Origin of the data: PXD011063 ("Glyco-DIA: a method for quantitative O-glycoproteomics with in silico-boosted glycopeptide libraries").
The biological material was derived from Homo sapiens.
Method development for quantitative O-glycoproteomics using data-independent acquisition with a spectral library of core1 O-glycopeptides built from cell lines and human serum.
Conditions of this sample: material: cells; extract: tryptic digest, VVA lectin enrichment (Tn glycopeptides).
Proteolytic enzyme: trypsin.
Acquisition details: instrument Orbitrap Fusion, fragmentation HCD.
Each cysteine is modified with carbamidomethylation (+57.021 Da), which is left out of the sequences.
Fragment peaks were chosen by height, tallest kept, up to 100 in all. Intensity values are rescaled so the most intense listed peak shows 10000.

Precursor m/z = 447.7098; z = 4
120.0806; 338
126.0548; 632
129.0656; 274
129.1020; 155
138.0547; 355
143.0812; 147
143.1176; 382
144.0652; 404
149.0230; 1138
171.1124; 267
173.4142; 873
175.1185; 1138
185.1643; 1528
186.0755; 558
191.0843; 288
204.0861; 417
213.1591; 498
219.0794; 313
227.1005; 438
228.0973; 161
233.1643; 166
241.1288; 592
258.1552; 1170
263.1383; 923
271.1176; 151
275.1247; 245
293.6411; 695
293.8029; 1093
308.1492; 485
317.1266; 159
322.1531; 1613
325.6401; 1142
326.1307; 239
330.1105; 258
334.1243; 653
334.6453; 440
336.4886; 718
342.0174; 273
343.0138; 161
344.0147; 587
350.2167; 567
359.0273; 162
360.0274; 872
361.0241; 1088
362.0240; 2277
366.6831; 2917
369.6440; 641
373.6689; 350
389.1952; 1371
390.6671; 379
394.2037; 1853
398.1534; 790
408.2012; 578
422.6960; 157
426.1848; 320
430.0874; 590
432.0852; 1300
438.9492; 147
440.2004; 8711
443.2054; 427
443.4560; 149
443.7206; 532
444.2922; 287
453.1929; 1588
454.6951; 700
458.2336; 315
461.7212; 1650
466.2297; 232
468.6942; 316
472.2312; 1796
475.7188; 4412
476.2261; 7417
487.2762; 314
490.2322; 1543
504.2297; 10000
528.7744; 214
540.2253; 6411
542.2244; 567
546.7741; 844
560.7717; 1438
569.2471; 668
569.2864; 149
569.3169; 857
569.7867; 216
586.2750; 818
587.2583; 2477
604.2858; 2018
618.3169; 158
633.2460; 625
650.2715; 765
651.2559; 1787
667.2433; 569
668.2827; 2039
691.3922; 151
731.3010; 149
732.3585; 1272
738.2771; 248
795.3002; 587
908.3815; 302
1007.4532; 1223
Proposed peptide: VLHHMGGM[Oxidation]AGLQSMM[Oxidation]R
Match probability: 95%
Elemental formula: C72H122N24O21S4
Theoretical neutral mass: 1786.8099 Da
Cleavages seen: 13 of 15
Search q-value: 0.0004
Organism: Homo sapiens
Neutral mass: 1786.810 Da
Order not shown by the fragments: V1-L2
Peak assignments: 175.1185 -> y1 +R, 322.1531 -> y2 +M[Oxidation], 453.1929 -> y3 +M, 227.1005 -> y3++, 540.2253 -> y4 +S, 668.2827 -> y5 +Q, 334.6453 -> y5++, 213.1591 -> b2 +VL, 350.2167 -> b3 +H, 487.2762 -> b4 +H, 618.3169 -> b5 +M, 732.3585 -> b7 +GG, 366.6831 -> b7++, 440.2004 -> b8++ +M[Oxidation], 293.8029 -> b8+++, 475.7188 -> b9++ +A, 1007.4532 -> b10 +G, 504.2297 -> b10++, 336.4886 -> b10+++, 560.7717 -> b11++ +L, 258.1552 -> y2-CH4SO, 389.1952 -> y3-CH4SO, 476.2261 -> y4-CH4SO, 604.2858 -> y5-CH4SO, 650.2715 -> y5-H2O, 651.2559 -> y5-NH3, 325.6401 -> y5-H2O++, 326.1307 -> y5-NH3++, 185.1643 -> a2, 443.2054 -> p-H2O++++, 443.4560 -> p-NH3++++, 129.0656 -> internal-AG, 143.1176 -> internal-GL-CO, 171.1124 -> internal-GL, 191.0843 -> internal-M[Oxidation]A-CO, 219.0794 -> internal-M[Oxidation]A, 275.1247 -> internal-HH